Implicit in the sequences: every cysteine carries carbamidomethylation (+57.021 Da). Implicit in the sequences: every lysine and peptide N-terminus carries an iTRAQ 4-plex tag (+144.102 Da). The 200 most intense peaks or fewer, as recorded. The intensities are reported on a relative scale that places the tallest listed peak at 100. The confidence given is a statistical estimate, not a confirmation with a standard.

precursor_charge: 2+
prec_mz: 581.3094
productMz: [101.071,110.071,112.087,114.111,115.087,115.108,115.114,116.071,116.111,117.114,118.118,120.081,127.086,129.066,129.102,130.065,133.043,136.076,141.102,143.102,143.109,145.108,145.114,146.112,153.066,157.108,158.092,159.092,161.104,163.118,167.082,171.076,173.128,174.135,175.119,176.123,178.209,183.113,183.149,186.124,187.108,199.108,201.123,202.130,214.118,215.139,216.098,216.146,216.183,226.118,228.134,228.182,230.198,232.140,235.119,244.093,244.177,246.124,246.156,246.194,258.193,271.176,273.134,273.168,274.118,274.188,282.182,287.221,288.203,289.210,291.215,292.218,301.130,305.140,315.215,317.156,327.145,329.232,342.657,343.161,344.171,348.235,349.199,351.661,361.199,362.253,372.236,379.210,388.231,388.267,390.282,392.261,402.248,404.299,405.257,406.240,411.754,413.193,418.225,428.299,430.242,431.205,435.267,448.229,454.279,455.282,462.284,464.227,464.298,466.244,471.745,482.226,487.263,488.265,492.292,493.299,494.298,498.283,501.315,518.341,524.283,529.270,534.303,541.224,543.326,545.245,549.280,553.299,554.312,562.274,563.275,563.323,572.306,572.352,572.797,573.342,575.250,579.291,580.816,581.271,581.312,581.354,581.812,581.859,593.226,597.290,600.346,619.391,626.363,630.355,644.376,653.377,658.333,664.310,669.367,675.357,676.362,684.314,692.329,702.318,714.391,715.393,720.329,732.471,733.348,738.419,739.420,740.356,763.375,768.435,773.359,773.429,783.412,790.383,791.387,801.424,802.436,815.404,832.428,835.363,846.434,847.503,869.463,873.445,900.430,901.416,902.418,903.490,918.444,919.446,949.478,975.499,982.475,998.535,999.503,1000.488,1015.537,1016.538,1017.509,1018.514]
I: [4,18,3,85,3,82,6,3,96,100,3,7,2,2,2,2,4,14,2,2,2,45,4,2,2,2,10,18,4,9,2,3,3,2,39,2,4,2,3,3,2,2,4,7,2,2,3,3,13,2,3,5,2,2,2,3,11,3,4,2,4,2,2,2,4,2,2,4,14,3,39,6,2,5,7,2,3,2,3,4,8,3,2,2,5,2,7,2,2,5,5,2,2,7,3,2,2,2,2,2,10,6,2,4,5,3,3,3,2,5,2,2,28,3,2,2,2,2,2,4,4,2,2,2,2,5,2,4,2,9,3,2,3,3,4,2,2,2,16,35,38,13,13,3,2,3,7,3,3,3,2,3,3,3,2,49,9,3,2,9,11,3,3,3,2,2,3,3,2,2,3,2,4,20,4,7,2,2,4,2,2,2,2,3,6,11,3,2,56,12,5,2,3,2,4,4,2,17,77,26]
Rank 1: VQDLNSWR (prob. 99%)
Mods: only the fixed ones | Calculated monoisotopic mass: 1160.6060 Da | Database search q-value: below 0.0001 | Stretches of unproven order: none
Annotated peaks: 175.119 is y_1+ | 361.199 is y_2+ | 448.229 is y_3+ | 562.274 is y_4+ | 675.357 is y_5+ | 790.383 is y_6+ | 918.444 is y_7+ | 244.177 is b_1+ | 372.236 is b_2+ | 487.263 is b_3+ | 600.346 is b_4+ | 714.391 is b_5+ | 801.424 is b_6+ | 157.108 is y_1-H2O+ | 158.092 is y_1-NH3+ | 344.171 is y_2-NH3+ | 431.205 is y_3-NH3+ | 545.245 is y_4-NH3+ | 658.333 is y_5-NH3+ | 773.359 is y_6-NH3+ | 900.430 is y_7-H2O+ | 901.416 is y_7-NH3+ | 783.412 is b_6-H2O+ | 216.183 is a_1+ | 572.352 is a_4+ | 773.429 is a_6+ | 572.306 is parent-H2O++ | 572.797 is parent-NH3++ | 581.312 is parent++ | 216.098 is QD-CO internal | 228.134 is LN internal | 244.093 is QD internal | 246.124 is SW-CO internal | 274.118 is SW internal | 343.161 is DLN internal | 101.071 is Q immonium | 112.087 is R-NH3 immonium | 159.092 is W immonium | 145.108 is whole tag | 114.111 is reporter ion | 115.108 is reporter ion | 115.114 is reporter ion | 116.111 is reporter ion | 117.114 is reporter ion | 118.118 is reporter ion M+1 | 146.112 is whole tag M+1 | 176.123 is y_1+ M+1 | 488.265 is b_3+ M+1 | 563.275 is y_4+ M+1 | 581.812 is parent++ M+1 | 676.362 is y_5+ M+1 | 715.393 is b_5+ M+1 | 791.387 is y_6+ M+1 | 902.418 is y_7-NH3+ M+1 | 919.446 is y_7+ M+1

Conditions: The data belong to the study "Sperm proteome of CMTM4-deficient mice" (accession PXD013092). The sample derives from Mus musculus. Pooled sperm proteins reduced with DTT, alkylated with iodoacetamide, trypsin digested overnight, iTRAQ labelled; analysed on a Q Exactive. The digestion used trypsin. The mass spectrometer used for acquisition was Q Exactive.